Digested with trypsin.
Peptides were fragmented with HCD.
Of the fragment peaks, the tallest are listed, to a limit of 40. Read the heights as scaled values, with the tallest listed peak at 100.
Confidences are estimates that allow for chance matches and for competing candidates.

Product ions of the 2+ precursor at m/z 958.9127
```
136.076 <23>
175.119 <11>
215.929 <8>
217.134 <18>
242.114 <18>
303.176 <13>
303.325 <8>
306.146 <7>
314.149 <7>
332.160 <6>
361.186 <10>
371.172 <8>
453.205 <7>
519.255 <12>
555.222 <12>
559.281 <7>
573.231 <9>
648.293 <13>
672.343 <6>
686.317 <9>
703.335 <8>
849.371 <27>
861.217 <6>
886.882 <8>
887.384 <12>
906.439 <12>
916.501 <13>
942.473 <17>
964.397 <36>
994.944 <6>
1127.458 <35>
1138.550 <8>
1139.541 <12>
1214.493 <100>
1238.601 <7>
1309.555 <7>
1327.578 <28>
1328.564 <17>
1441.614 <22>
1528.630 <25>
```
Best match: SGPFSNLSYDSNESEQR (very high)
PTMs: none; Chemical formula: C79H117N23O33; Precursor mass error: -3.9 ppm; Share of listed intensity explained: 73%; Backbone bonds with an ion: 13 of 16; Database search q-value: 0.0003; Stretches of unproven order: S1-G2, S11-N12, S14-E15
Fragment matches: 136.076 (imm(Y)) | 175.119 (y1) | 242.114 (b3) | 303.176 (y2) | 314.149 (int PFS-H2O) | 332.160 (int PFS) | 371.172 (b4-H2O) | 519.255 (y4) | 555.222 (y9-H2O^2) | 573.231 (b6-NH3) | 648.293 (y5) | 686.317 (b7-NH3) | 703.335 (b7) | 849.371 (y7) | 886.882 (y15^2) | 887.384 (y15^2+i) | 964.397 (y8) | 1127.458 (y9) | 1214.493 (y10) | 1309.555 (y11-H2O) | 1327.578 (y11) | 1441.614 (y12) | 1528.630 (y13)